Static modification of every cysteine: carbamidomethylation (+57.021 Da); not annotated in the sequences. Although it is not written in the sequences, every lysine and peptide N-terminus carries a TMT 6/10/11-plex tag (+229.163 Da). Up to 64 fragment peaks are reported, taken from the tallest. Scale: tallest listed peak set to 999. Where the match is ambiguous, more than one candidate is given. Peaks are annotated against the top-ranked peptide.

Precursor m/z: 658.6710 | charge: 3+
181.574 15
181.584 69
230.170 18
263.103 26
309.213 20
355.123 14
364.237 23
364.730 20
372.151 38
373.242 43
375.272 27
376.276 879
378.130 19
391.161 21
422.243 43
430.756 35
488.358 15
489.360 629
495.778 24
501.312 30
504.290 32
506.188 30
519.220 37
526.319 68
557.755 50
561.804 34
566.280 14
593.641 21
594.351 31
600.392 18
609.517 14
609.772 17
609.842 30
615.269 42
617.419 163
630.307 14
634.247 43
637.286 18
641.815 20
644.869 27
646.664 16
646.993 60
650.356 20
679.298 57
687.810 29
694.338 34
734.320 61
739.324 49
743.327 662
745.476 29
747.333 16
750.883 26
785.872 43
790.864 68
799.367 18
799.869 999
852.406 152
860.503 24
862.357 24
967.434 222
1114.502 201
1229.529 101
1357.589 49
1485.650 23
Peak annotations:
- 376.28: y(1) +K
- 489.36: y(2) +I
- 617.42: y(3) +Q
- 309.21: y(3)²⁺
- 745.48: y(4) +Q
- 373.24: y(4)²⁺
- 860.50: y(5) +D
- 430.76: y(5)²⁺
- 504.29: y(6)²⁺ +F
- 561.80: y(7)²⁺ +D
- 739.32: b(4)
- 852.41: b(5) +L
- 967.43: b(6) +D
- 1114.50: b(7) +F
- 1229.53: b(8) +D
- 1357.59: b(9) +Q
- 1485.65: b(10) +Q
- 600.39: y(3)-NH3
- 364.73: y(4)-NH3²⁺
- 422.24: y(5)-NH3²⁺
- 495.78: y(6)-NH3²⁺
- 526.32: b(3)-H3PO4
- 263.10: int. DF
- 372.15: int. DQQ
- 378.13: int. DFD
- 391.16: int. FDQ
- 506.19: int. DFDQ
- 519.22: int. FDQQ
- 230.17: tag ion
Suggested sequence: NS[+79.9663]IDLDFDQQIK [firm]
Modified residues: phosphorylation on S2; Calculated mass: 1972.9913 Da; Mass error: -0.0 ppm; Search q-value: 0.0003; Order not shown by the fragments: N1-D4

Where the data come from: The sample was sourced from Plasmodium falciparum 3D7. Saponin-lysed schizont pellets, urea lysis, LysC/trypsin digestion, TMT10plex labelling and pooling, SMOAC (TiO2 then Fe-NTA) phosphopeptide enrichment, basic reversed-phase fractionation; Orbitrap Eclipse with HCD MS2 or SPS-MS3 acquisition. Conditions of this sample: strain: 3D7 DiCre PP7-HA:loxP; material: schizonts (saponin-lysed parasite pellet); medium: RPMI 1640 with Albumax II in human erythrocytes; extract: SMOAC phosphopeptide enrichment, basic reversed-phase fractionation; tmt channels: vehicle (DMSO) vs rapamycin-induced PP7 disruption, 5 each; fraction: fraction 4. Protease used: trypsin. MS2 spectra: CID, acquired on Orbitrap Eclipse.